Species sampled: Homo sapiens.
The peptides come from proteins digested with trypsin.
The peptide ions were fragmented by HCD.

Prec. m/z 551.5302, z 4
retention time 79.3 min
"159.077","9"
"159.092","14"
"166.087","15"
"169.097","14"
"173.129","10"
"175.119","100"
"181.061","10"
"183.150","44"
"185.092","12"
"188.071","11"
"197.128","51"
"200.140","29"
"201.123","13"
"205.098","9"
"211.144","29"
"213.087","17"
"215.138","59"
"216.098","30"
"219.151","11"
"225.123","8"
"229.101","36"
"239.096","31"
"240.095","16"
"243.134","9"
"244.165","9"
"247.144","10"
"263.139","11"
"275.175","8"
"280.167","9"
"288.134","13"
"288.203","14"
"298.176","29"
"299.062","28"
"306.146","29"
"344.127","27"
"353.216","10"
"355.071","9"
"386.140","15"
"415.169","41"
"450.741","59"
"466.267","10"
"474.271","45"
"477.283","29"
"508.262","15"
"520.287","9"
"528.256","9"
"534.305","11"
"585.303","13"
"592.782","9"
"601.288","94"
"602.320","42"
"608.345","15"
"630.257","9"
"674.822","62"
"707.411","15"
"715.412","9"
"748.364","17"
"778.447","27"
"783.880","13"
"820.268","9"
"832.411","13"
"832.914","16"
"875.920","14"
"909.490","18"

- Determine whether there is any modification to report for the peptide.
  None.

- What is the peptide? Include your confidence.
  {"ELPLSPAFFGEDGIFRHDR": "99%"}

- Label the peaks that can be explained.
  y1+: 175.119
y7++: 450.741
y8++: 508.262
y10++: 601.288
y11++: 674.822
y12++: 748.364
y13++: 783.880
y14++: 832.411
y15++: 875.920
b2+: 243.134
y3-H2O++: 205.098
y10-NH3++: 592.782
b2-H2O+: 225.123
a2+: 215.138
internal PLS-H2O: 280.167
internal PLS: 298.176
internal PLSPA: 466.267
y14++ isotope: 832.914

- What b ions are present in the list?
  b2.

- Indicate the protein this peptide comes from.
  Pre-B-cell leukemia transcription factor-interacting protein 1 (PBXIP1, Q96AQ6), residues 635 to 653.

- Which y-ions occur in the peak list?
  y1, y7, y8, y10, y11, y12, y13, y14 and y15.